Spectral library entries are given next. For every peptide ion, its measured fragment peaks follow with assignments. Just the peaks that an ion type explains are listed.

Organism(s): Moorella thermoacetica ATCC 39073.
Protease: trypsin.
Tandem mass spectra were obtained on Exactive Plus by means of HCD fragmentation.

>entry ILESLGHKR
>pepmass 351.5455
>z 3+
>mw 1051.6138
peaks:
    84.045 3 "imm(E-18)"
    84.082 7 "imm(K-17)"
    86.097 100 "imm(L/I)"
    102.055 3 "imm(E)"
    110.072 7 "imm(H)"
    112.087 2 "imm(R-17)"
    173.129 4 "int SL-28"
    175.119 13 "y1"
    189.087 1 "int ES-28"
    199.071 2 "int ES-18"
    199.181 12 "a2"
    201.124 1 "int SL"
    215.139 10 "int LE-28"
    217.082 2 "int ES"
    220.640 2 "y3^2"
    227.176 2 "b2"
    243.134 6 "int LE"
    249.151 3 "y4^2"
    303.214 4 "y2"
    305.693 4 "y5^2"
    312.154 2 "int LES-18"
    330.166 2 "int LES"
    349.209 10 "y6^2"
    404.725 15 "y7-18^2"
    413.730 9 "y7^2"
    440.274 3 "y3"
    461.268 2 "y8-18^2"
    470.272 9 "y8^2"
    497.295 14 "y4"
    610.379 4 "y5"
    697.409 12 "y6"
    826.453 3 "y7"
Confidence: 0.99

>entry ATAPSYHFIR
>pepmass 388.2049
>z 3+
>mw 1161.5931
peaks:
    86.097 24 "imm(L/I)"
    110.072 16 "imm(H)"
    120.081 8 "imm(F)"
    136.076 19 "imm(Y)"
    141.102 22 "int AP-28"
    145.097 87 "a2"
    155.082 62 "b2-18"
    157.097 18 "int PS-28"
    158.092 3 "y1-17"
    167.082 8 "int PS-18"
    169.097 11 "int AP"
    173.092 42 "b2"
    175.119 35 "y1"
    185.092 22 "int PS"
    226.119 16 "b3-18"
    238.119 4 "int APS-18"
    256.129 4 "int APS"
    285.134 5 "int HF"
    286.669 29 "y4^2"
    288.203 13 "y2"
    301.129 5 "int YH"
    307.164 21 "y7^3"
    330.143 6 "int PSY-18"
    348.155 3 "int PSY"
    368.201 16 "y5^2"
    402.710 9 "y6-18^2"
    411.717 27 "y6^2"
    435.272 37 "y3"
    451.237 7 "y7-18^2"
    460.243 100 "y7^2"
    485.215 5 "int PSYH"
    495.762 11 "y8^2"
    555.301 3 "y4-17"
    572.331 50 "y4"
    632.286 4 "int PSYHF"
    735.394 34 "y5"
    804.409 5 "y6-18"
    822.426 72 "y6"
    919.478 23 "y7"
Confidence: 0.99

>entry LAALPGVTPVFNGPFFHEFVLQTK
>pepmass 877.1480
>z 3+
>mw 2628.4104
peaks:
    185.128 61 "b2"
    197.127 8 "int PV"
    199.107 3 "int TP"
    211.143 12 "int LP"
    242.149 4 "int LQ"
    248.159 8 "y2"
    254.148 20 "int PGV"
    256.164 100 "b3"
    298.174 3 "int VTP"
    341.253 17 "a4"
    353.216 3 "int AALP"
    355.196 18 "int PGVT"
    358.207 5 "y3-18"
    359.190 5 "y3-17"
    369.248 6 "b4"
    376.218 6 "y3"
    458.237 3 "int PVFN"
    489.301 12 "y4"
    551.315 5 "int PGVTPV"
    588.370 4 "y5"
    725.375 5 "y12^2"
    735.440 6 "y6"
    855.930 6 "y14^2"
    856.430 8 "y14^2 13C"
    864.479 6 "y7"
    953.991 21 "y16^2"
    954.491 27 "y16^2 13C"
    1001.537 7 "y8"
    1004.515 8 "y17^2"
    1131.086 18 "y20^2"
    1131.586 27 "y9-17"
    1148.604 3 "y9"
    1392.724 7 "y11"
    1449.746 12 "y12"
    1563.790 7 "y13"
    1564.782 8 "y13 13C"
    1710.856 6 "y14"
    1711.853 7 "y14 13C"
    1906.984 9 "y16"
Confidence: 0.99

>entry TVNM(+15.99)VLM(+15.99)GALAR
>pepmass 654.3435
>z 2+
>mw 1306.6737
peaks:
    173.128 100 "a2"
    175.119 47 "y1"
    183.113 10 "b2-18"
    185.165 14 "int VL-28"
    201.123 41 "b2"
    213.159 9 "int VL"
    246.156 13 "y2"
    262.086 55 "int NM(+15.99)"
    297.156 10 "b3-18"
    315.166 22 "b3"
    359.240 12 "y3"
    361.153 23 "int VNM(+15.99)"
    444.190 8 "b4-18"
    462.201 13 "b4"
    487.299 36 "y5"
    497.267 7 "y9^2"
    522.285 7 "y10-64^2"
    554.289 7 "y10^2"
    570.336 22 "y6-64"
    622.346 6 "parent-64^2"
    634.334 35 "y6"
    683.420 44 "y7-64"
    747.417 58 "y7"
    782.491 26 "y8-64"
    846.487 38 "y8"
    929.523 12 "y9-64"
    993.521 6 "y9"
    1043.567 23 "y10-64"
    1107.566 14 "y10"
Confidence: 0.99

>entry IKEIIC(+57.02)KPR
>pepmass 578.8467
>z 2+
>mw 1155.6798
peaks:
    84.045 5 "imm(E-18)"
    84.081 47 "imm(K-17)"
    86.097 43 "imm(L/I)"
    101.108 4 "imm(K)"
    102.055 6 "imm(E)"
    175.119 14 "y1"
    240.134 11 "int KE-18"
    242.186 24 "b2"
    258.145 8 "int KE"
    272.172 13 "y2"
    353.220 6 "b3-18"
    371.230 23 "b3"
    400.270 7 "y3"
    449.253 8 "y7-18^2"
    458.258 9 "y7^2"
    484.313 7 "b4"
    513.793 8 "y8-17^2"
    522.305 51 "y8^2"
    560.297 28 "y4"
    673.381 39 "y5"
    786.465 41 "y6"
    897.502 5 "y7-18"
    915.508 100 "y7"
Confidence: 0.99

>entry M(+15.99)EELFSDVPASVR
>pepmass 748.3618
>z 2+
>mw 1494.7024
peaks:
    104.053 11 "imm(M)"
    120.081 21 "imm(F)"
    175.119 31 "y1"
    197.128 6 "int VP"
    213.087 13 "b2-64"
    215.138 15 "int EL-28"
    243.132 8 "int EL"
    249.090 24 "a2"
    259.073 24 "b2-18"
    277.085 76 "b2"
    342.130 19 "b3-64"
    388.115 8 "b3-18"
    406.127 100 "b3"
    455.212 11 "b4-64"
    491.217 5 "a4"
    512.287 10 "y5-17"
    519.210 22 "b4"
    529.308 82 "y5"
    628.376 75 "y6"
    743.404 25 "y7"
    830.435 81 "y8"
    959.494 6 "y9-18"
    977.503 91 "y9"
    1090.587 46 "y10"
    1201.620 5 "y11-18"
    1219.629 26 "y11"
Confidence: 0.99